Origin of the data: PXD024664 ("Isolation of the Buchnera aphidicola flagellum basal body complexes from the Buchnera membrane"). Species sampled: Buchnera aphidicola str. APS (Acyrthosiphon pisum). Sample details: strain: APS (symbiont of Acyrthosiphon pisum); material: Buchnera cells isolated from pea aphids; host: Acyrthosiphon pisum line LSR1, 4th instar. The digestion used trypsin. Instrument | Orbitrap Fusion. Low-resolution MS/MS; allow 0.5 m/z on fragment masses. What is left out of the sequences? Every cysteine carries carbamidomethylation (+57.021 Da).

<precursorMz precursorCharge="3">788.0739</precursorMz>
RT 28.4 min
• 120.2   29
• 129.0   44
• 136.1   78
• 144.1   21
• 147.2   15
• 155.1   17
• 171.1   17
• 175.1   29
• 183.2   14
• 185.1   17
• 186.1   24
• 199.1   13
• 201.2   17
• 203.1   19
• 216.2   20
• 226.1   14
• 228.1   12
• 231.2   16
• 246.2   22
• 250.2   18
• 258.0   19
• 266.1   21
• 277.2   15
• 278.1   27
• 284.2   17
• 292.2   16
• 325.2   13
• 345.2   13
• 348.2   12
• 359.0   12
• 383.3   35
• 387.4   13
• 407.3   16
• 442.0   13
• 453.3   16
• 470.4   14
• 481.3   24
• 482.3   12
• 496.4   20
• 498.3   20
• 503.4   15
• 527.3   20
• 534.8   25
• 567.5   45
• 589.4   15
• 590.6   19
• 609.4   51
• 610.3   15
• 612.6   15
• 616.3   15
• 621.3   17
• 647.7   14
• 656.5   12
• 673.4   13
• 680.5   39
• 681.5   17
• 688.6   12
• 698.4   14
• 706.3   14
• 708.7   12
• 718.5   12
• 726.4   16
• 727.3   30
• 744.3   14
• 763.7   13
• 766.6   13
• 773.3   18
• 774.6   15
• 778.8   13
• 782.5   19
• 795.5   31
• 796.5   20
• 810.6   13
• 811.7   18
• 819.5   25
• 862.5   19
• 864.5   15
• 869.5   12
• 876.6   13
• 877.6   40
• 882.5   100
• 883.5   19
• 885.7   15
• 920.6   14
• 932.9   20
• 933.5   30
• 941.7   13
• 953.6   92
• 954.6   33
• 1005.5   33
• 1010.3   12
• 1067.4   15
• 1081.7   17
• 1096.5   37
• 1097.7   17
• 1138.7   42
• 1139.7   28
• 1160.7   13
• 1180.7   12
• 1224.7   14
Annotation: 175.1: y1 | 246.2: y2 | 383.3: y3 | 496.4: y4 | 567.5: y5 | 680.5: y6 | 795.5: y7 | 882.5: y8 | 442.0: y8 2+ | 953.6: y9 | 1081.7: y10 | 1138.7: y11 | 877.6: y17 2+ | 941.7: y18 2+ | 1010.3: y19 2+ | 231.2: b2 | 481.3: b4 | 609.4: b5 | 819.5: b7 | 876.6: b8 | 933.5: b9 | 1096.5: b10 | 1224.7: b11 | 453.3: a4 | 136.1: Y immonium | 610.3: b5 13C | 681.5: y6 13C | 796.5: y7 13C | 883.5: y8 13C | 954.6: y9 13C | 1097.7: b10 13C | 1139.7: y11 13C
Candidate sequences:
1) VMIHQPLGGYQGQASDIAIHAR, very high, 99%
Intensity explained: 47% | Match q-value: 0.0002 | From protein: ATP-dependent Clp protease proteolytic subunit (clpP, P57547) | Observed mass: 2361.200 Da